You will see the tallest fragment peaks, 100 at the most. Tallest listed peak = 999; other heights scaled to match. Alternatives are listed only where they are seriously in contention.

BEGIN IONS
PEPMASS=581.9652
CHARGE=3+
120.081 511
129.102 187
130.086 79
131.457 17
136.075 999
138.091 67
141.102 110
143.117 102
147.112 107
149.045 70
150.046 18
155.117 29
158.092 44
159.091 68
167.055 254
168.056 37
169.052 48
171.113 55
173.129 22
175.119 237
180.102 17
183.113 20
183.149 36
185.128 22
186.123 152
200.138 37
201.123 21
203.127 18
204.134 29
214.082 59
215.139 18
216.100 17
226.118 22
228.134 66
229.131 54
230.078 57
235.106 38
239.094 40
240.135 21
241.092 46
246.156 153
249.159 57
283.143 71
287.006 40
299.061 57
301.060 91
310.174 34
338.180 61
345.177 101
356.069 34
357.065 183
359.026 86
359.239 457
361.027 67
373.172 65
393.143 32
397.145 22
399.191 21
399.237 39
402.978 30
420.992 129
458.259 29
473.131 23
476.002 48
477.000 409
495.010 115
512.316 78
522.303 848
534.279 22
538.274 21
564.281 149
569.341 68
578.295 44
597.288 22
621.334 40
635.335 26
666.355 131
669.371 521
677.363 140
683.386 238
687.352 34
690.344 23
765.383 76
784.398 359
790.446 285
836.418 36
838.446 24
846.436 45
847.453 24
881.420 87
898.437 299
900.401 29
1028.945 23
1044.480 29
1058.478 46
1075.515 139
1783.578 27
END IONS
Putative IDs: {"[Carbamidomethyl]-KVNLGNYNDFYIAR": 0.55, "K[Carbamidomethyl]VNLGNYNDFYIAR": 0.25}
Protein's organism: Flavobacterium johnsoniae
Peaks accounted for, assuming the first: immonium F = 120.081, immonium Y = 136.075, internal LG-CO = 143.117, y_1-NH3 = 158.092, internal LG = 171.113, y_1 = 175.119, internal IA = 185.128, b_1 = 186.123, internal NL-CO = 200.138, internal NL = 228.134, y_2-NH3 = 229.131, internal ND = 230.078, y_2 = 246.156, y_3 = 359.239, internal YND = 393.143, b_3 = 399.237, b_4 = 512.316, y_4 = 522.303, b_5 = 569.341, b_6-NH3 = 666.355, y_5 = 669.371, b_6 = 683.386, y_6 = 784.398, y_7-NH3 = 881.420, y_7 = 898.437, y_8-NH3 = 1044.480, b_9 = 1075.515

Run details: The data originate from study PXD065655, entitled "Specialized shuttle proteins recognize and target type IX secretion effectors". Taxonomy: Flavobacterium johnsoniae. Recorded for this sample: strain: CJ1827 (streptomycin-resistant derivative of ATCC 17061); material: cell lysate; medium: Casitone Yeast Extract (CYE); extract: anti-GFP co-immunoprecipitation after DSSO cross-linking. Proteins were digested with trypsin. Run on Q Exactive Plus. Multiply charged fragments may be listed at their singly charged m/z, since the data were charge-deconvoluted.